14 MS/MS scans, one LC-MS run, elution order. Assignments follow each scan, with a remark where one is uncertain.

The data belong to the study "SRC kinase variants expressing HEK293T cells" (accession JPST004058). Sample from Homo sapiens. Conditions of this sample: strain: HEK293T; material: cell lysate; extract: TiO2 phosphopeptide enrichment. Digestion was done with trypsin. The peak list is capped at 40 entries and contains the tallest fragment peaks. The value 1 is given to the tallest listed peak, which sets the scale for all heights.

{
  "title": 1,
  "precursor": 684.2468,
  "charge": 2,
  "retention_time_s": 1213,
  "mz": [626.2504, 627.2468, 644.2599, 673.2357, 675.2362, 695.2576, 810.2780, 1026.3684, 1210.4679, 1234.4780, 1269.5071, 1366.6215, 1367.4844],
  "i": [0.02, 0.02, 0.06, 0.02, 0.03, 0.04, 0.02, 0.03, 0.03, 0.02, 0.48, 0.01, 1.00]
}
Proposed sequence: SRS(+79.97)FDY(+79.97)NYR, 0.45 or S(+79.97)RSFDY(+79.97)NYR, 0.20 or SRS(+79.97)FDYNY(+79.97)R, 0.15 or S(+79.97)RSFDYNY(+79.97)R, 0.05
Taxon: Homo sapiens
What each peak is (best match):
695.2576: y(4)
810.2780: y(5)
673.2357: b(5)
1026.3684: y(7)-H3PO4
675.2362: p-H2O++
1367.4844: p

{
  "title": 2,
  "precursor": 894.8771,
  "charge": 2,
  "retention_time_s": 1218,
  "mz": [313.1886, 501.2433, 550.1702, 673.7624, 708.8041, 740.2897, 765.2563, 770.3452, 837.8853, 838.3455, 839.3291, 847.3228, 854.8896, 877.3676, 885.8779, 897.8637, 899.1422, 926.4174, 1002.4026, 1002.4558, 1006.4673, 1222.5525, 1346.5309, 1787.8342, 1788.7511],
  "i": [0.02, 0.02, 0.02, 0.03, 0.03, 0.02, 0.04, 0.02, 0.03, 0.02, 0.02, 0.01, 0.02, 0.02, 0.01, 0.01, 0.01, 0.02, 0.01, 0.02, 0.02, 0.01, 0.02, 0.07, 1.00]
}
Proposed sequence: IAQMGSEAHVNTC(+57.02)Y(+79.97)K, 0.85 or none of these, 0.15
Mods: carbamidomethylation on C13 and phosphorylation on Y14 | Calculated monoisotopic mass: 1787.7372 Da | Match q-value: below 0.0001 | Taxon: Homo sapiens
What each peak is:
550.1702: y(3)
765.2563: y(5)
838.3455: y(14)++
313.1886: b(3)
501.2433: b(5)
770.3452: b(8)-H2O
1006.4673: b(10)-H2O
1222.5525: b(12)-NH3
885.8779: p-H2O++

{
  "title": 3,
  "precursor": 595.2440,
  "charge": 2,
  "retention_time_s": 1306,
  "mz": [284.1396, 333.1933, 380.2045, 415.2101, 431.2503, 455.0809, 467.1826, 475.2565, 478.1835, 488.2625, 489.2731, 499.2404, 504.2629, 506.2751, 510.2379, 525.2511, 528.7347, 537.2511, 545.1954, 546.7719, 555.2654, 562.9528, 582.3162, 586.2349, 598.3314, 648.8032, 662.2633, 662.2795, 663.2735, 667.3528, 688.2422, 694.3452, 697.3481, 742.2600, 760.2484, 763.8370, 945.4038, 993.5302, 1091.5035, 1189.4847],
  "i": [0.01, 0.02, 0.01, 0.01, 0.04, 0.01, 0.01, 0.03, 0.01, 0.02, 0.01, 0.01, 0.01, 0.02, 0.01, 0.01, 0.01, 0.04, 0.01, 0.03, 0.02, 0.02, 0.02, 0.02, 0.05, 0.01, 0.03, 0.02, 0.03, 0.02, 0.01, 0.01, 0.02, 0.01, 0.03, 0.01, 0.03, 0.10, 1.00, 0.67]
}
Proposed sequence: S(+79.97)RTS(+79.97)PAPWK, 0.75 or SRT(+79.97)S(+79.97)PAPWK, 0.10 or S(+79.97)RT(+79.97)SPAPWK, 0.05
Taxon: Homo sapiens
What each peak is (best match):
333.1933: y(2)
598.3314: y(5)
760.2484: b(6)
667.3528: y(6)-H3PO4
662.2633: b(6)-H3PO4
945.4038: b(8)-H3PO4
586.2349: p-H2O++
1189.4847: p

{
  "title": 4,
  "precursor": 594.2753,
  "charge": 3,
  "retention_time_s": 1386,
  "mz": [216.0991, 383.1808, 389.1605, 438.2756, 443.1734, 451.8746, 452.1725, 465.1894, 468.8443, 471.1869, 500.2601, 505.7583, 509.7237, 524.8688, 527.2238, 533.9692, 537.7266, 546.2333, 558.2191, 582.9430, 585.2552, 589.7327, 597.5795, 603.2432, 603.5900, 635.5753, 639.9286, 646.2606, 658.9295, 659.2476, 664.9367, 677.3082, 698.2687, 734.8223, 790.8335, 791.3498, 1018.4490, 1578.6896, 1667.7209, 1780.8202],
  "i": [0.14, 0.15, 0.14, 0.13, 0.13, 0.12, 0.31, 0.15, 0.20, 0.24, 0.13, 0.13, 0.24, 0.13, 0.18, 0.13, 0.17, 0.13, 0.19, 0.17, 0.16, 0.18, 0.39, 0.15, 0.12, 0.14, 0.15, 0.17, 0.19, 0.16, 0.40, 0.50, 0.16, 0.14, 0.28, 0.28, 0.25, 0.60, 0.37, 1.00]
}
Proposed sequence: LAQDPY(+79.97)RLGHDPYR, 0.40 or LAQDPYRLGHDPY(+79.97)R, 0.20 or none of these, 0.40
What each peak is (best match):
677.3082: y(10)++
734.8223: y(11)++
1667.7209: y(13)
1578.6896: y(12)-H2O
1780.8202: p

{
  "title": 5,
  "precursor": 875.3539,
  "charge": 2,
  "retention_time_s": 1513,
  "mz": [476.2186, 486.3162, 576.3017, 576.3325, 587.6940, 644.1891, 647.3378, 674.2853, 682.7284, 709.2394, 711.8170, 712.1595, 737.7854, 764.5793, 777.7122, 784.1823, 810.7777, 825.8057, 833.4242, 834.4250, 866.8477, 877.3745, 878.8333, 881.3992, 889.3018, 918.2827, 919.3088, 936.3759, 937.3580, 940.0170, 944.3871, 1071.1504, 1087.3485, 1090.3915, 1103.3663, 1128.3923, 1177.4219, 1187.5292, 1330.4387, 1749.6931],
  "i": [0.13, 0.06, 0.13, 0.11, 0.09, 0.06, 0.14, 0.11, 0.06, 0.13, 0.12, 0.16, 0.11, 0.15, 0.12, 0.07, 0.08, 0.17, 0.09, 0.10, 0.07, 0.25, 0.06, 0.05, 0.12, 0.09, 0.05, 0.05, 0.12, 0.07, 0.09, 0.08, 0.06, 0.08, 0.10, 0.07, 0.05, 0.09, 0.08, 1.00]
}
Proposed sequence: VDDY(+79.97)SQEWAAQTEK, 0.55 or VDDYS(+79.97)QEWAAQTEK, 0.35
Taxon: Homo sapiens
What each peak is (best match):
576.3017: y(5)
647.3378: y(6)
833.4242: y(7)
825.8057: y(13)++
1103.3663: b(8)
866.8477: p-NH3++

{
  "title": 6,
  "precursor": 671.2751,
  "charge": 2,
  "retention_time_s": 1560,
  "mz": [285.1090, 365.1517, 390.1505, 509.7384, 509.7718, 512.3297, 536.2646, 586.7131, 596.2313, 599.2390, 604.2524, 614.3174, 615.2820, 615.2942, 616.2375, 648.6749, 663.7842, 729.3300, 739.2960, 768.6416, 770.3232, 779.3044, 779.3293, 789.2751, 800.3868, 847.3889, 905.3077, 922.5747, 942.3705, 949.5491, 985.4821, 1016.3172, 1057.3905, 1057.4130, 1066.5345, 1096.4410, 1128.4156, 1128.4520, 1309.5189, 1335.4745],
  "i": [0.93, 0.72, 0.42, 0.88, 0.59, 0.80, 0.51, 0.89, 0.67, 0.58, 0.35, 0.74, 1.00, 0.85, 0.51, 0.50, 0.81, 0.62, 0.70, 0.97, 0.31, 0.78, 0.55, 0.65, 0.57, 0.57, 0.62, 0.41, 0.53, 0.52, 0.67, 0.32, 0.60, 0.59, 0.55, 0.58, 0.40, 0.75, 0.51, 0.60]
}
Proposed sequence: NVADYYPEY(+79.97)K, 0.75 or NVADYY(+79.97)PEYK, 0.10
Taxon: Homo sapiens
What each peak is (best match):
616.2375: y(4)
779.3044: y(5)
390.1505: y(5)++
942.3705: y(6)
1057.3905: y(7)
1128.4156: y(8)

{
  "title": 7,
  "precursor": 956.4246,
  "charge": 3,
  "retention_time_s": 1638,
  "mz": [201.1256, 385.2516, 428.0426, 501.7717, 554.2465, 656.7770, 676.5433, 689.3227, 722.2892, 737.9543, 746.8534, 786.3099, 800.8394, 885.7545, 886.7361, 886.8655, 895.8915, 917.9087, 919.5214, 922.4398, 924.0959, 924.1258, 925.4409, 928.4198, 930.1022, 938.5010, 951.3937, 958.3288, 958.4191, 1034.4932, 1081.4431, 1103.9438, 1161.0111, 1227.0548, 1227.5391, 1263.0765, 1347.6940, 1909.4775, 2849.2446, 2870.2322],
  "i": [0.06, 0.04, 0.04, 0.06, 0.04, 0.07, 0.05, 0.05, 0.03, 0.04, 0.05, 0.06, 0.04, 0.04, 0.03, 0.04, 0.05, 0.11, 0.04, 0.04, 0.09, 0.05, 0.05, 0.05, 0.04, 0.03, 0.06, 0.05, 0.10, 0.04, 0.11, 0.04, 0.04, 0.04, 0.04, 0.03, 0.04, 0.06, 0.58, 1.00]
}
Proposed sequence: EEAS(+79.97)LLSHSPGTSNQSQPC(+57.02)S(+79.97)PKPIR, 0.25 or EEASLLSHS(+79.97)PGTSNQSQPC(+57.02)S(+79.97)PKPIR, 0.15 or EEASLLS(+79.97)HSPGTSNQSQPC(+57.02)S(+79.97)PKPIR, 0.05 or none of these, 0.55
What each peak is (best match):
385.2516: y(3)
1034.4932: y(8)
689.3227: y(11)++
800.8394: b(15)-H2O++

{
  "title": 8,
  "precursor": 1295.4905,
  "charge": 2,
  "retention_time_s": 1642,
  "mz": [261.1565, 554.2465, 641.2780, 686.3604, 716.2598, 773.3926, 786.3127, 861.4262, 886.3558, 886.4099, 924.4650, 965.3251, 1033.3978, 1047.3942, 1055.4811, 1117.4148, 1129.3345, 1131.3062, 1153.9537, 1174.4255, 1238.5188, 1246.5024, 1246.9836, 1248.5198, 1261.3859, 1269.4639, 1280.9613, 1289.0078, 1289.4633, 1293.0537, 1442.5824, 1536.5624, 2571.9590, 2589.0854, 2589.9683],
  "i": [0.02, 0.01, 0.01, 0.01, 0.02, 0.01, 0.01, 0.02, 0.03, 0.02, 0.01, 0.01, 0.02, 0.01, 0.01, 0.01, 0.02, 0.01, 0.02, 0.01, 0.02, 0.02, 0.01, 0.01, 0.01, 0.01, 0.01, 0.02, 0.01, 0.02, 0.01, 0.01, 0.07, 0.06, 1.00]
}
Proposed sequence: QASASY(+79.97)DSEEEEEGLPM(+15.99)SYDEK, 0.25 or QASAS(+79.97)YDSEEEEEGLPM(+15.99)SYDEK, 0.15 or QAS(+79.97)ASYDSEEEEEGLPM(+15.99)SYDEK, 0.15 or none of these, 0.45
What each peak is (best match):
554.2465: y(4)
641.2780: y(5)
1055.4811: y(9)
1442.5824: y(12)
786.3127: y(13)++
1246.5024: p-H3PO4++
2589.9683: p

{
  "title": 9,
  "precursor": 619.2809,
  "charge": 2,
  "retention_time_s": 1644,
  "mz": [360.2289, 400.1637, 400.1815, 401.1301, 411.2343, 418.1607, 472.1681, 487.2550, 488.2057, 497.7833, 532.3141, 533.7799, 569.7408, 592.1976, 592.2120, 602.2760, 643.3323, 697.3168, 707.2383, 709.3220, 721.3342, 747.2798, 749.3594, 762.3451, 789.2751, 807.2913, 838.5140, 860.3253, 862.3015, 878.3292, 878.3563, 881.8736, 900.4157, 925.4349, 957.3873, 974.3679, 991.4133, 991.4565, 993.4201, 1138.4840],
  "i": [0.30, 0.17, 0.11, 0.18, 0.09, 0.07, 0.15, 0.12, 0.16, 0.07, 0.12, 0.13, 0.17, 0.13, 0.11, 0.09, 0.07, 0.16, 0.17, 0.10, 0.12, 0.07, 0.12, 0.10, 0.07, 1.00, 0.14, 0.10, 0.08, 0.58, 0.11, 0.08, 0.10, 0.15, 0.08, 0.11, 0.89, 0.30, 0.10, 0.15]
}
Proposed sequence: VFLATNSDY(+79.97)K, 0.98
Mods: phosphorylation on Y9 | Calculated monoisotopic mass: 1236.5428 Da | Taxon: Homo sapiens
What each peak is:
592.1976: y(4)
807.2913: y(6)
878.3292: y(7)
991.4133: y(8)
1138.4840: y(9)
569.7408: y(9)++
360.2289: b(3)
532.3141: b(5)
789.2751: y(6)-H2O
860.3253: y(7)-H2O

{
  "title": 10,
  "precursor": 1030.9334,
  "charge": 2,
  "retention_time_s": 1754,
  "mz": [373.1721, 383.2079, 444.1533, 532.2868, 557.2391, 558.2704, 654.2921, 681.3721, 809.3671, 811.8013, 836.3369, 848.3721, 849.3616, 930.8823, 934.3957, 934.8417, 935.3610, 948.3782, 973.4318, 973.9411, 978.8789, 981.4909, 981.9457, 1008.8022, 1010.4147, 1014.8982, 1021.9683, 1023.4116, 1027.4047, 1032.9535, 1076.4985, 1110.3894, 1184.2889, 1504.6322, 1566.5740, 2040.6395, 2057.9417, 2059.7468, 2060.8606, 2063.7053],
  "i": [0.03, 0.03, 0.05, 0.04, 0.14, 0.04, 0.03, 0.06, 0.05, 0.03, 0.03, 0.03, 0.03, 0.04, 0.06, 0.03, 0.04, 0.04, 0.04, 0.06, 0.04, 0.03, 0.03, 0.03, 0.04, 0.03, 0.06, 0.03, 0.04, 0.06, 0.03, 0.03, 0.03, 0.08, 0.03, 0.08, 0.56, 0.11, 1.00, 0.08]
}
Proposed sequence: ISY(+79.97)IPDEEVSS(+79.97)PSPPQR, 0.85 or none of these, 0.15
Mods: phosphorylation on Y3 and phosphorylation on S11 | Calculated monoisotopic mass: 2059.8541 Da | Taxon: Homo sapiens
What each peak is:
681.3721: y(6)
848.3721: y(7)
1504.6322: y(13)
809.3671: y(14)++
930.8823: y(15)++
444.1533: b(3)
557.2391: b(4)
654.2921: b(5)
1027.4047: b(8)
383.2079: y(3)-NH3
981.9457: p-H3PO4++
2060.8606: p

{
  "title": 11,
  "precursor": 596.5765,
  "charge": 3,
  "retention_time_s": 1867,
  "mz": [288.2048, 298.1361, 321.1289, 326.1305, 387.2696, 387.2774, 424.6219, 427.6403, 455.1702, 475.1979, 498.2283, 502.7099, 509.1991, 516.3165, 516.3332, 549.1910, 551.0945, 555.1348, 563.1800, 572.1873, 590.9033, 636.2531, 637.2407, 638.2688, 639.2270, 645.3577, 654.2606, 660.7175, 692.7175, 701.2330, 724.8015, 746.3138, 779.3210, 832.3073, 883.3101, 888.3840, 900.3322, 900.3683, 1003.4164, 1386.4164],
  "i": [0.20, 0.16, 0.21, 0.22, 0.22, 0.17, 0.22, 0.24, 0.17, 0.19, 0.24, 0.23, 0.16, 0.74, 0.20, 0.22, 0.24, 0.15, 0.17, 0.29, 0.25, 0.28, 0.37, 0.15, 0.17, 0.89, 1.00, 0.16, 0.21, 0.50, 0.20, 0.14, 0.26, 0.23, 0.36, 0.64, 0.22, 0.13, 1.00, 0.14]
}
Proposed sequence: QAHGMEMDY(+79.97)EEVIR, 0.99
Mods: phosphorylation on Y9 | Calculated monoisotopic mass: 1786.7056 Da | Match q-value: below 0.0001 | Taxon: Homo sapiens
What each peak is:
288.2048: y(2)
387.2696: y(3)
516.3165: y(4)
645.3577: y(5)
888.3840: y(6)
1003.4164: y(7)
654.2606: b(6)
900.3322: b(8)
572.1873: b(9)++
701.2330: b(11)++
636.2531: b(6)-H2O
637.2407: b(6)-NH3
883.3101: b(8)-NH3
563.1800: b(9)-H2O++
692.7175: b(11)-NH3++
590.9033: p-NH3+++
326.1305: HGM internal
455.1702: HGME internal

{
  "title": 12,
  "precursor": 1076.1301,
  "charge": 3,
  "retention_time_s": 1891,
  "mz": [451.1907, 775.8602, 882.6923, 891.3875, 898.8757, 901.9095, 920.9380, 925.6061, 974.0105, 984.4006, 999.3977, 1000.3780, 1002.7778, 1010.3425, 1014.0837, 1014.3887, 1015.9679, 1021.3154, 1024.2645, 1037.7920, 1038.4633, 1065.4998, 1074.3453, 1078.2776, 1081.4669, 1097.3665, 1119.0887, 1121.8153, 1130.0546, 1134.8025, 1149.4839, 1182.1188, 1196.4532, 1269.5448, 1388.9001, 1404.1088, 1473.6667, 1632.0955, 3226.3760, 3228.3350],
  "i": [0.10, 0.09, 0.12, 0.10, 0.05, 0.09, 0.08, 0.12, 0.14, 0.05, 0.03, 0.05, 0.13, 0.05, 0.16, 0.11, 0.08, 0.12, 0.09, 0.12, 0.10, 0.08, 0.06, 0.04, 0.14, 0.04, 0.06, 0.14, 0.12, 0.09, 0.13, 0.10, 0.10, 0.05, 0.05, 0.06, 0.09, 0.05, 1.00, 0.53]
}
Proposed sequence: ERTDVIQGDDVADATSEVEVSS(+79.97)TSETT(+79.97)PK, 0.15 or ERTDVIQGDDVADATSEVEVSSTS(+79.97)ETT(+79.97)PK, 0.10 or ERTDVIQGDDVADATSEVEVSST(+79.97)SETT(+79.97)PK, 0.05 or ERTDVIQGDDVADATSEVEVSSTSET(+79.97)T(+79.97)PK, 0.05 or none of these, 0.65
What each peak is (best match):
1010.3425: y(8)
1196.4532: y(10)
901.9095: b(17)++
1015.9679: b(19)++
1065.4998: b(20)++
999.3977: y(9)-H3PO4
3226.3760: p

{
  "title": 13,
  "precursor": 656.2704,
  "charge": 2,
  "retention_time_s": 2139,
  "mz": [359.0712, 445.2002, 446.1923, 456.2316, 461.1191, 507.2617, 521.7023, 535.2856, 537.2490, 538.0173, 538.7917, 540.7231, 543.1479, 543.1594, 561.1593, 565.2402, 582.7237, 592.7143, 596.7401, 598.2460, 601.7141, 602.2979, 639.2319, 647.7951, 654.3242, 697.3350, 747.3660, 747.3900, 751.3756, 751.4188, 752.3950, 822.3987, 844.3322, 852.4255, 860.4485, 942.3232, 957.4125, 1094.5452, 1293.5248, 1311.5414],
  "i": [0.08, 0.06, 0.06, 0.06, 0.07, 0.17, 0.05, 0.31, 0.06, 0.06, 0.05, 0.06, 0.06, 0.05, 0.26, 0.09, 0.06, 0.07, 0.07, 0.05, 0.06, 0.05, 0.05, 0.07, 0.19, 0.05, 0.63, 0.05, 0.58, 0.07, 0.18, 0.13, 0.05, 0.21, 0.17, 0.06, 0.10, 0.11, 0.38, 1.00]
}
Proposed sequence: TDY(+79.97)TPFSC(+57.02)LK, 0.80 or T(+79.97)DYTPFSC(+57.02)LK, 0.10
Taxon: Homo sapiens
What each peak is (best match):
507.2617: y(4)
654.3242: y(5)
751.3756: y(6)
852.4255: y(7)
561.1593: b(4)
596.7401: y(9)-H2O++
543.1479: b(4)-H2O

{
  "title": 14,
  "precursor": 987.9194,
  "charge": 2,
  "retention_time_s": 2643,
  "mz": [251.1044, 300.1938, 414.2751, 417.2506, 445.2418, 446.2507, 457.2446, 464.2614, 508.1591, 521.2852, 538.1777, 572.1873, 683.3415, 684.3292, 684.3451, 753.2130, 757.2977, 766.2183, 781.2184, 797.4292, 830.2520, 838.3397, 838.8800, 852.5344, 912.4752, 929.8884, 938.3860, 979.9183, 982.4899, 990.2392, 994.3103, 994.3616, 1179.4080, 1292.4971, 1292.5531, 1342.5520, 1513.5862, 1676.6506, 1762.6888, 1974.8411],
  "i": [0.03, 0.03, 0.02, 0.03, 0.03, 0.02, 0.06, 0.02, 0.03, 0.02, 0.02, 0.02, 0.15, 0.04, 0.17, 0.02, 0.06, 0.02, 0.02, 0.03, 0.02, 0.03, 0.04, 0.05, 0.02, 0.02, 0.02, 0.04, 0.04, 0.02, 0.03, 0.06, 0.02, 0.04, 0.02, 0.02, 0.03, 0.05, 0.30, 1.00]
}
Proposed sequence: VISYGDDY(+79.97)ADLPEYFK, 0.70 or VISY(+79.97)GDDYADLPEYFK, 0.20
Taxon: Homo sapiens
What each peak is (best match):
457.2446: y(3)
683.3415: y(5)
982.4899: y(8)
838.3397: y(13)++
1762.6888: y(14)
938.3860: y(15)++
300.1938: b(3)
1179.4080: b(10)
1292.4971: b(11)
929.8884: y(15)-NH3++
445.2418: b(4)-H2O
1974.8411: p